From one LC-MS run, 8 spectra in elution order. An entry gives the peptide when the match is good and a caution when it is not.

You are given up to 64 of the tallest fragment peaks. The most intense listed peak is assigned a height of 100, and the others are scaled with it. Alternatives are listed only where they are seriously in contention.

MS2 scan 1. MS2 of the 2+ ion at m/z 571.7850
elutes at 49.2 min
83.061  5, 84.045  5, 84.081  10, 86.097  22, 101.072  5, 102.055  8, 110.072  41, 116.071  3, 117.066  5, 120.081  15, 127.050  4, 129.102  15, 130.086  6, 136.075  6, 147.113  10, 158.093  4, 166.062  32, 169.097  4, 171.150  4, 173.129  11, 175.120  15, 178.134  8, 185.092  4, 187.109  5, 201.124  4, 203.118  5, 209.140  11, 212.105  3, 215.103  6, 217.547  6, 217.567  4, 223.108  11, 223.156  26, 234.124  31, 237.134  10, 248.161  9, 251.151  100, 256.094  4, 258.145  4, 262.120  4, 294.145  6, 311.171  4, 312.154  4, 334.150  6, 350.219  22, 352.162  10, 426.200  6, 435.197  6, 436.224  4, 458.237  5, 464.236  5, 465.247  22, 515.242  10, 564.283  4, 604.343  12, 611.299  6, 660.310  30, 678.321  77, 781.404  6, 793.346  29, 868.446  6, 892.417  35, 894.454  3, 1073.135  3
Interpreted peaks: 251.15 b2, 678.32 y5, 110.07 Imm-H, 892.42 y7, 234.12 internal NF-CO, 660.31 y5-H2O, 793.35 y6, 223.16 a2, 86.10 Imm-L/I, 465.25 b4, 350.22 b3, 175.12 y1, 120.08 Imm-F, 209.14 internal HV-CO, 352.16 internal HVD, 237.13 internal HV, 515.24 y8(2+), 102.06 Imm-E, 215.10 internal VD, 84.05 Imm-E-H2O, 187.11 internal VD-CO, 158.09 y1-NH3, 262.12 internal NF
Candidate: LHVDP(ox)ENFR
Confidence: medium
Close rivals: none close

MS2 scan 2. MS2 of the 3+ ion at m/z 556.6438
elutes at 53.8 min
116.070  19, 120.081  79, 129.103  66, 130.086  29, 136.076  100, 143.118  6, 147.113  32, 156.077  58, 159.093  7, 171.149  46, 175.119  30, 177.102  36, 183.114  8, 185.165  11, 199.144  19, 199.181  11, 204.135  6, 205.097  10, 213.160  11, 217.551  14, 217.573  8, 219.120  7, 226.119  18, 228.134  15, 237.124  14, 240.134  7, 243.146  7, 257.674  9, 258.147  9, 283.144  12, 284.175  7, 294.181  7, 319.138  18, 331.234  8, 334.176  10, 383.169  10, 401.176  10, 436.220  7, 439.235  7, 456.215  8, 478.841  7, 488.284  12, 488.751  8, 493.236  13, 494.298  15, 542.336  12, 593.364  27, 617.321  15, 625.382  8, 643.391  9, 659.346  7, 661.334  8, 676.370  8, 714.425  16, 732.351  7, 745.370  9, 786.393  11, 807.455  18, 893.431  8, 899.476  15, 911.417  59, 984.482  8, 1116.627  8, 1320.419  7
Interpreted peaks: 136.08 Imm-Y, 129.10 y1-H2O, 147.11 y1, 130.09 y1-NH3, 593.36 y5, 807.46 y7, 714.43 b6, 494.30 y4, 542.34 b4, 334.18 internal VYA, 643.39 b5, 625.38 b5-H2O, 331.23 y3, 488.75 b8(2+)
Candidate: RK(cam)TVTAM(ox)DVVYALK
Confidence: low
Close rivals: (cam)-RKTVTAM(ox)DVVYALK [very low]
Too few site-determining ions to place the modification firmly.

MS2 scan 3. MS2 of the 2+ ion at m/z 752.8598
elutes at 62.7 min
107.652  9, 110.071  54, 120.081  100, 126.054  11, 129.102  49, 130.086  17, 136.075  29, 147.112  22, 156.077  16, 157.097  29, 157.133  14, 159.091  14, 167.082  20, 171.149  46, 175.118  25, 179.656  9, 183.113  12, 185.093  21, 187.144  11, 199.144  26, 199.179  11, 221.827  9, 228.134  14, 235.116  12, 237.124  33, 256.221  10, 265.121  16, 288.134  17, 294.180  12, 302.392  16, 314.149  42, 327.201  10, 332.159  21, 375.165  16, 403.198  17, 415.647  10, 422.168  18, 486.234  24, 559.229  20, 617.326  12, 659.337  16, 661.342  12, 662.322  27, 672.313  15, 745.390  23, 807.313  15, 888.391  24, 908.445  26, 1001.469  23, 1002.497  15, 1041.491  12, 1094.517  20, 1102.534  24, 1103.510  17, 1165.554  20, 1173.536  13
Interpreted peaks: 120.08 Imm-F, 110.07 Imm-H, 129.10 y1-H2O, 314.15 b3-H2O, 157.10 a2, 888.39 y7, 1102.53 y9, 486.23 b5-H2O, 1001.47 y8, 147.11 y1, 332.16 b3, 185.09 b2, 167.08 b2-H2O, 559.23 y4, 422.17 y3, 130.09 y1-NH3, 403.20 b4, 672.31 y5, 1173.54 y10, 617.33 b6
Candidate: (+26)-GTFATLSELHC(cam)DK
Confidence: fairly high
Close rivals: none close
Error: +1.5 ppm | From protein: Hemoglobin subunit beta (HBB, P68871)

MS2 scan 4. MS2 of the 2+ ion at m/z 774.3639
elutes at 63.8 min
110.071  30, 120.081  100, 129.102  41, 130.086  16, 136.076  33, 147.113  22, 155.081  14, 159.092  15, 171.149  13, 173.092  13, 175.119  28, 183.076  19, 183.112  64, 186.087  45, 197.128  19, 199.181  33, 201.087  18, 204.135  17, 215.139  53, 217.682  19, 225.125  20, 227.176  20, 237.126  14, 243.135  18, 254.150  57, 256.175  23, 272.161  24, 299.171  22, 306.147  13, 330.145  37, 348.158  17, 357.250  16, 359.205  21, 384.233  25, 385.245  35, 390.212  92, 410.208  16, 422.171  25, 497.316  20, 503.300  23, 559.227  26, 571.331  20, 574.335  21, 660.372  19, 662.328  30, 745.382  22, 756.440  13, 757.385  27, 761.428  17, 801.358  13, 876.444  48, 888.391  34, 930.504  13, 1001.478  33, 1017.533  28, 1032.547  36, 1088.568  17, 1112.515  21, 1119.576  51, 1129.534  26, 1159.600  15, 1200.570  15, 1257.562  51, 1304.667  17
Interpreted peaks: 120.08 Imm-F, 129.10 y1-H2O, 330.15 b3-H2O, 888.39 y7, 1001.48 y8, 110.07 Imm-H, 559.23 y4, 1129.53 y9, 422.17 y3, 147.11 y1, 1112.52 y9-NH3, 183.08 b2-H2O, 201.09 b2, 348.16 b3, 130.09 y1-NH3, 1200.57 y10, 801.36 y6, 173.09 a2
Candidate: (ac)-GTFAQLSELHC(cam)DK
Confidence: low
Close rivals: none close

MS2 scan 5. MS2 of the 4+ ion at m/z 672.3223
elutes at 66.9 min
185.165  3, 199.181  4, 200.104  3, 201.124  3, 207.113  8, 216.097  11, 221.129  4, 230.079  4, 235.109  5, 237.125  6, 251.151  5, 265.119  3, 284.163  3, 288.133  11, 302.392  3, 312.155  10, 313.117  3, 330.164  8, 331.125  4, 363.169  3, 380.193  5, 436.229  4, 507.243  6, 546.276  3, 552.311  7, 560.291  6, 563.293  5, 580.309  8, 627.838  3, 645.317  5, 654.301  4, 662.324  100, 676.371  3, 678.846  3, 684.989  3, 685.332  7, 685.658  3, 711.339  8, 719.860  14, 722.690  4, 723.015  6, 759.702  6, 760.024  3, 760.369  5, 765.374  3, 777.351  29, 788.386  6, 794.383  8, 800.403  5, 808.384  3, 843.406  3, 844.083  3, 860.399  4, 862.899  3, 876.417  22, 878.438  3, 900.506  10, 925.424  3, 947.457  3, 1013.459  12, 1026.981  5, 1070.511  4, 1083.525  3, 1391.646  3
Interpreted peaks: 662.32 y5, 777.35 y6, 876.42 y7, 216.10 internal SQ, 288.13 b3-H2O, 312.16 internal VDP, 330.16 internal LSE, 794.38 y19(3+), 207.11 internal FS-CO, 507.24 y8(2+), 251.15 internal LH, 235.11 internal FS, 1026.98 y16(2+), 722.69 y17(3+), 436.23 y3, 201.12 internal LS, 363.17 internal FSQ, 684.99 y16(3+), 843.41 y20(3+), 627.84 y10(2+), 1083.53 y17(2+), 765.37 y12(2+)
Candidate: GTFSQLSELH(cam)C(cam)DKLHVDPENFR
Confidence: low
Close rivals: GTFSQLSE(cam)LHC(cam)DKLHVDPENFR [very low]
Too few site-determining ions to place the modification firmly.

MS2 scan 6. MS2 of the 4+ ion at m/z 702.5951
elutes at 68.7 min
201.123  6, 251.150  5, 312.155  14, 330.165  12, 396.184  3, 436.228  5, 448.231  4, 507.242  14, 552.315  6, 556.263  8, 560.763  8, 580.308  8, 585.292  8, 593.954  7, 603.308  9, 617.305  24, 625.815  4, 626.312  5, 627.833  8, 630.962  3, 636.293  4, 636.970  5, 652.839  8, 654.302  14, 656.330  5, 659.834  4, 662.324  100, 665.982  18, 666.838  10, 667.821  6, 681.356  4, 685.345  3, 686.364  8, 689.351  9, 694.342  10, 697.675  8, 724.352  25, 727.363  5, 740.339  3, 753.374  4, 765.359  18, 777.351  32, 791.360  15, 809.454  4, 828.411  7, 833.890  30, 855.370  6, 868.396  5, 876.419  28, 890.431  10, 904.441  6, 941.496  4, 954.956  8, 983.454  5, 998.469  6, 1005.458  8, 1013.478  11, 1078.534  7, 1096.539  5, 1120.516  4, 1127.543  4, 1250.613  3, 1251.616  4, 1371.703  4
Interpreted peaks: 694.34 b20(3+), 585.29 y4, 686.36 y12(2+), 828.41 y7, 656.33 y5, 727.36 y6, 941.50 y8, 1371.70 y12, 448.23 y3
Candidate: GN(deam)PGSHFC(cam)GGTLIHPSFVLTAAHC(cam)LR
Confidence: low
Close rivals: GNPGSHFC(cam)GGTLIHPSFVLTAAHC(cam)LR selected as M+1 [very low]
A deamidated peptide is hard to tell from a heavier isotope of the unmodified one.

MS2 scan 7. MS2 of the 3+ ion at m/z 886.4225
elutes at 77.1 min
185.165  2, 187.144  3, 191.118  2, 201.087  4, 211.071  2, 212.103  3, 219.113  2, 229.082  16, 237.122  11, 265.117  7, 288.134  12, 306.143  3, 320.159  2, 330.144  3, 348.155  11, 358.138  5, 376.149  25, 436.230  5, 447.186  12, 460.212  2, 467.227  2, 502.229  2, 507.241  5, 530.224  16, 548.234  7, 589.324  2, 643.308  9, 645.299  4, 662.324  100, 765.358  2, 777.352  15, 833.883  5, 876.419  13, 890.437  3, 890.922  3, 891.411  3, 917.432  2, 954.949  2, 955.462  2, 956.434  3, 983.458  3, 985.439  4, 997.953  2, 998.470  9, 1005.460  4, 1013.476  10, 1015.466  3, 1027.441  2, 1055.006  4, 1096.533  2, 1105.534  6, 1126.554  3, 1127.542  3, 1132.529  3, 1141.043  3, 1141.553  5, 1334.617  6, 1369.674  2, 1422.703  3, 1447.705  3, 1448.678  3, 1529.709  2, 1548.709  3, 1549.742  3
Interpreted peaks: 777.35 y6, 876.42 y7, 288.13 b3-H2O, 1013.48 y8, 998.47 b17(2+), 436.23 y3, 507.24 y8(2+), 833.88 y13(2+), 1055.01 y17(2+), 645.30 y5-NH3, 1126.55 y9, 890.44 y14(2+), 306.14 b3, 891.41 b15(2+), 1369.67 y11, 1529.71 y12, 765.36 y12(2+), 954.95 y15(2+)
Candidate: GTFS(fo)QLSELHC(cam)DKLHVDPENFR
Confidence: fairly high
Close rivals: none close
Error: +4.4 ppm | From protein: Hemoglobin subunit delta (HBD, P02042)

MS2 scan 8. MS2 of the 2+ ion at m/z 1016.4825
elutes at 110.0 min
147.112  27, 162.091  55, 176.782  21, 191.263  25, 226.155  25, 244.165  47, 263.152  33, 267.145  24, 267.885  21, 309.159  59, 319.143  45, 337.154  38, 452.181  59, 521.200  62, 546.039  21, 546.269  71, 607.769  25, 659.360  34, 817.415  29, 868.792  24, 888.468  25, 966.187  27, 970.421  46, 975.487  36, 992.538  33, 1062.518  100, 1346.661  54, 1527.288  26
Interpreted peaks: 1062.52 y11, 546.27 y5, 521.20 b4-H2O, 452.18 b3, 309.16 a2, 162.09 a1, 1346.66 y14, 244.17 y2, 970.42 b8, 319.14 b2-H2O, 337.15 b2, 975.49 y10, 659.36 y6, 817.42 y8, 147.11 y1, 888.47 y9, 226.16 y2-H2O
Candidate: (ac)-FFDSFGNLSSASAIMGNPK
Confidence: fairly high
Close rivals: none close
Error: +4.8 ppm

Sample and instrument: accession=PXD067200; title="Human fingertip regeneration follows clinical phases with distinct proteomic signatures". Taxonomy: Homo sapiens. Human fingertip amputations were treated with a silicone finger cap with a reservoir from which wound fluid was collected at regular intervals during regeneration. Wound fluid proteomes were profiled by gel-based LC-MS/MS to characterize four clinically defined regeneration phases (coagulation, hypergranulation, proliferation, epithelialization). Each wound fluid sample was separated on a gel and cut into several regions that were measured separately. The sample: material: wound fluid; clinical group: fingertip amputation wound; treatment: silicone finger cap. The sample was digested using trypsin. Data were collected on Q Exactive HF.